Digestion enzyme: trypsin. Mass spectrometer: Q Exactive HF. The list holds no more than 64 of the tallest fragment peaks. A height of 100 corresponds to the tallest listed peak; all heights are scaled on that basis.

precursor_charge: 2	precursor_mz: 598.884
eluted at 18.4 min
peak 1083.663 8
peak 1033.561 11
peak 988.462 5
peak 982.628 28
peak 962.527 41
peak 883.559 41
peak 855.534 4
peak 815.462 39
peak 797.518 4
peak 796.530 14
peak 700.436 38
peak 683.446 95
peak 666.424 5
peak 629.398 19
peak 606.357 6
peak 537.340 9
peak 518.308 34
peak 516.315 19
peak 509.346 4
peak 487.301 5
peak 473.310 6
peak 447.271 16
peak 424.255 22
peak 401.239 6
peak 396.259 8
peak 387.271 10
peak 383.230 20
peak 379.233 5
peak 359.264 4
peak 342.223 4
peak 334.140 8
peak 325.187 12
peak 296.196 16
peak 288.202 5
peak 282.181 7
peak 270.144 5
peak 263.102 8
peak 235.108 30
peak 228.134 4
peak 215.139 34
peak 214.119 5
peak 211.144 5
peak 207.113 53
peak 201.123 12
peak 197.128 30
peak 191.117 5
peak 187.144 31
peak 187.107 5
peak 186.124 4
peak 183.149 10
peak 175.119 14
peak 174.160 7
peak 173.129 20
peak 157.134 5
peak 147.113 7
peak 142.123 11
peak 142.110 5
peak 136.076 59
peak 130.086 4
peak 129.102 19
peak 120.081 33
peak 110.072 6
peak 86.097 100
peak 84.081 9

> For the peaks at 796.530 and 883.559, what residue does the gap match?
It works out to 87.029, which fits serine (S) (residue mass 87.032).

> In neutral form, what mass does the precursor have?
The m/z less the proton mass (1.00728), all multiplied by 2, is 1195.753 Da.

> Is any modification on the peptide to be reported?
No modifications to list.

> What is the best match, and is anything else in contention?
ITVSIPLNVLK
Estimated confidence: 99%
Also possible: none

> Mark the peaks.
{"84.081": "immonium K-NH3", "86.097": "immonium L/I", "129.102": "y1-H2O", "130.086": "y1-NH3", "147.113": "y1", "173.129": "int. TV-CO", "183.149": "int. IP-CO", "186.124": "int. NV-CO", "187.107": "int. VS", "187.144": "a2", "197.128": "b2-H2O", "201.123": "int. TV", "211.144": "int. IP", "214.119": "int. NV", "215.139": "b2", "228.134": "int. LN", "296.196": "b3-H2O", "325.187": "int. PLN", "342.223": "y6^2", "359.264": "y3", "383.230": "b4-H2O", "401.239": "b4", "424.255": "int. PLNV", "473.310": "y4", "537.340": "int. PLNVL", "666.424": "y6-NH3", "683.446": "y6", "796.530": "y7", "883.559": "y8", "982.628": "y9"}

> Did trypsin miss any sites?
No, none.